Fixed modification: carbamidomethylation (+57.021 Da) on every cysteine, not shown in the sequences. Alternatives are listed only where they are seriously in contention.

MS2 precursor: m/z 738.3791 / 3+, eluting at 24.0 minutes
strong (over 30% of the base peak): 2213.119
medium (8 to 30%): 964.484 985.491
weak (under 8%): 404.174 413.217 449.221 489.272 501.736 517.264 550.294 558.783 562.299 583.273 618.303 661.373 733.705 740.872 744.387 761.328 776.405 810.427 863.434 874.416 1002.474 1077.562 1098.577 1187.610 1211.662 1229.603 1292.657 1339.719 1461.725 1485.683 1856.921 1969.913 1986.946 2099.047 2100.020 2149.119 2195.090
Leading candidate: LLEDKEQELLQLNSM[+15.9949]HEK (90%)
Backbone bonds with an ion: 8 of 17 | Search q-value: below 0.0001 | Protein's organism: Phytophthora nicotianae | Measured neutral mass: 2212.115 Da
Peak annotations:
mz,ion
413.217,y3
501.736,y8++
761.328,y6
863.434,y14-NH3++
874.416,y7
985.491,b8
1002.474,y8
1098.577,b9
1211.662,b10
1339.719,b11
1969.913,y16-NH3
1986.946,y16
2100.020,y17
2213.119,p

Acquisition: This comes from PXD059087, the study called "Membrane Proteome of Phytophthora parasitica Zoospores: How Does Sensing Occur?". Sample species: Phytophthora nicotianae. Sample conditions: material: zoospore flagella membrane fraction; time: zoospore stage; medium: V8 liquid medium, then 2% water agar for 7 days, zoospores released in water; extract: membrane-enriched (Mem-PER), SDS-PAGE gel band in-gel tryptic digest. For digestion, trypsin was used. Recorded on timsTOF Pro.